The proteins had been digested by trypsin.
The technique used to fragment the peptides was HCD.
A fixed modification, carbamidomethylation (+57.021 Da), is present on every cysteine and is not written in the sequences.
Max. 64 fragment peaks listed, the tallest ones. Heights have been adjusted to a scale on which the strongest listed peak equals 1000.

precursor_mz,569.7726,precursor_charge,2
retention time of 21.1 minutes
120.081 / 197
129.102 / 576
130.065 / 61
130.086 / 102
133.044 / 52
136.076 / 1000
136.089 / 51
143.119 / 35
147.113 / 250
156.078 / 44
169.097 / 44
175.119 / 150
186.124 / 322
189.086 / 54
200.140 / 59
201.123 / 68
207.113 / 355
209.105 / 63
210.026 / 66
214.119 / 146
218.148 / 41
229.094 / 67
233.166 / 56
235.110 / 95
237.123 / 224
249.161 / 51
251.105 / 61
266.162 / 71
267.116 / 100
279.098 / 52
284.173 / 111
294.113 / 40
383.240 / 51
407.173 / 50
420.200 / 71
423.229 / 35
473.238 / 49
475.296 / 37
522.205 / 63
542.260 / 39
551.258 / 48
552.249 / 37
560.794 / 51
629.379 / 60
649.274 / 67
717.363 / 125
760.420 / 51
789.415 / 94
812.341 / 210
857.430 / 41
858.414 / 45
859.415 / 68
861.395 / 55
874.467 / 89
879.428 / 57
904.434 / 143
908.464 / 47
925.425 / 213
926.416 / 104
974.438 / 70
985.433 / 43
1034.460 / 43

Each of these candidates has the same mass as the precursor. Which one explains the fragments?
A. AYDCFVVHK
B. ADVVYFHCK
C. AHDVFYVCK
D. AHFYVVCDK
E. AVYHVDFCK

A

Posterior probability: 0.99
Fragment annotation: 147.113 (y1 +K), 284.173 (y2 +H), 383.240 (y3 +V), 629.379 (y5 +FV), 789.415 (y6 +C), 904.434 (y7 +D), 235.110 (b2 +AY), 129.102 (y1-H2O), 130.086 (y1-NH3), 266.162 (y2-H2O), 974.438 (b8-H2O), 207.113 (a2), 522.205 (internal-DCFV), 120.081 (F immonium), 133.044 (C(cam) immonium), 136.076 (Y immonium)